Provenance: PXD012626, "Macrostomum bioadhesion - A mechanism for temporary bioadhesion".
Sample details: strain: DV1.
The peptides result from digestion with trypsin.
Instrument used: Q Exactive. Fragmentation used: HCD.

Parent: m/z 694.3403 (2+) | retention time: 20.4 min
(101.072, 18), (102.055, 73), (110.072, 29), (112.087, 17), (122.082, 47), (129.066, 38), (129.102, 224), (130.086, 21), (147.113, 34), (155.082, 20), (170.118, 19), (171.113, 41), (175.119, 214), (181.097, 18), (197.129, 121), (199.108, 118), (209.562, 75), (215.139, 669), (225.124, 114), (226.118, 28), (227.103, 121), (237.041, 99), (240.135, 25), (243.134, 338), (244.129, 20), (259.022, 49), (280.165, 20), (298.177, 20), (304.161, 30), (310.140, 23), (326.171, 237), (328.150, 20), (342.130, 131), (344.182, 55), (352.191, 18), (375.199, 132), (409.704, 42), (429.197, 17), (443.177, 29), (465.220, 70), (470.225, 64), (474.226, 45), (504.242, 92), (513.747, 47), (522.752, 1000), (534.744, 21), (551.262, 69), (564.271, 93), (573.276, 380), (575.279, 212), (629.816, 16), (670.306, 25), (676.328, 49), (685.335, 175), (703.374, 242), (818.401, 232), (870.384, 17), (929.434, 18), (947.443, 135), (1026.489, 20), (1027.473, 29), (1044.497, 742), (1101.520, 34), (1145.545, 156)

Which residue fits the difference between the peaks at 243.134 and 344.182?
The peaks are 101.048 apart, matching threonine (T) with residue mass 101.048.

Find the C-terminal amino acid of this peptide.
The residue is arginine (R).

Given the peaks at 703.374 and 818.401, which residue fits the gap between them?
Gap 115.027: aspartate (D), residue mass 115.027.

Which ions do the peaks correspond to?
y1 +R	175.12
y2 +E	304.16
y3 +A	375.20
y4 +E	504.24
y5 +A	575.28
y6 +K	703.37
y6++	352.19
y7 +D	818.40
y7++	409.70
y8 +E	947.44
y8++	474.23
y9 +P	1044.50
y9++	522.75
y10 +T	1145.55
y10++	573.28
y11++ +I	629.82
b2 +EI	243.13
b3 +T	344.18
y8-H2O	929.43
y8-H2O++	465.22
y9-H2O	1026.49
y9-NH3	1027.47
y9-H2O++	513.75
y10-H2O++	564.27
b2-H2O	225.12
b3-H2O	326.17
a1	102.06
a2	215.14
prec-H2O++	685.34
int. TP-CO	171.11
int. TP-H2O	181.10
int. TP	199.11
int. PE	227.10
int. DK	244.13
int. TPE-H2O	310.14
int. TPE	328.15
int. PED	342.13
int. TPED	443.18
int. PEDK	470.23
int. PEDKAE	670.31
imm(R-NH3)	112.09

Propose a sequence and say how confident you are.
EITPEDKAEAER
Match probability: 99%

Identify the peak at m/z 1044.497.
The ion observed at m/z 1044.497 is y9. It represents the last 9 residues (PEDKAEAER), charge 1+.